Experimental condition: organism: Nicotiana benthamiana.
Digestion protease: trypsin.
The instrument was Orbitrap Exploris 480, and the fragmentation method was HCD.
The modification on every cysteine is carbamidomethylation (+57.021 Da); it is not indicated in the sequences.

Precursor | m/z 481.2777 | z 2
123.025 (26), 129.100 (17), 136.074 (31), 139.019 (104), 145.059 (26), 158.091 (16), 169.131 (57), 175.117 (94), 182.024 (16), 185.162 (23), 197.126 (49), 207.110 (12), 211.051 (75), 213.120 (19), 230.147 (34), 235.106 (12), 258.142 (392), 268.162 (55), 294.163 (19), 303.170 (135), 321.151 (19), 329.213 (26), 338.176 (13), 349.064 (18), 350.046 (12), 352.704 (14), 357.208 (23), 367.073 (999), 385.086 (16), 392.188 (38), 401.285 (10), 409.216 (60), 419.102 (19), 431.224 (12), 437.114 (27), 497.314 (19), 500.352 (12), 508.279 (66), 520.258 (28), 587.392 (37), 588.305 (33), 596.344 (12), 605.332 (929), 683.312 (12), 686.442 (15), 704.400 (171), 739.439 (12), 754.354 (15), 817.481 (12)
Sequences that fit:
- SGIVPVAYR [firm, 99%]
PTMs: none
Calculated mass: 960.5393 Da
Mass error: +1.6 ppm
Bond coverage: 7 of 8
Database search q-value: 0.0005
Observed mass: 960.541 Da
Order taken from the database: S1-G2
Annotated peaks:
123.025 26 unassigned
129.100 17 unassigned
136.074 31 Y immonium
139.019 104 unassigned
145.059 26 b2
158.091 16 y1-NH3
169.131 57 VP-CO internal
175.117 94 y1
182.024 16 unassigned
185.162 23 unassigned
197.126 49 VP internal
207.110 12 AY-CO internal
211.051 75 unassigned
213.120 19 unassigned
230.147 34 a3
235.106 12 AY internal
258.142 392 b3
268.162 55 PVA internal
294.163 19 unassigned
303.170 135 y5^2+
321.151 19 y2-NH3
329.213 26 a4
338.176 13 y2
349.064 18 unassigned
350.046 12 unassigned
352.704 14 y6^2+
357.208 23 b4
367.073 999 unassigned
385.086 16 unassigned
392.188 38 y3-NH3
401.285 10 unassigned
409.216 60 y3
419.102 19 unassigned
431.224 12 PVAY internal
437.114 27 unassigned
497.314 19 unassigned
500.352 12 unassigned
508.279 66 y4
520.258 28 unassigned
587.392 37 unassigned
588.305 33 y5-NH3
596.344 12 unassigned
605.332 929 y5
683.312 12 unassigned
686.442 15 unassigned
704.400 171 y6
739.439 12 unassigned
754.354 15 unassigned
817.481 12 y7
Probable co-eluting peptide: RHPEYAVSVLLR (3+), giving b2 294.163, y3 401.285, y4 500.352, b4 520.258, y6 686.442, b6 754.354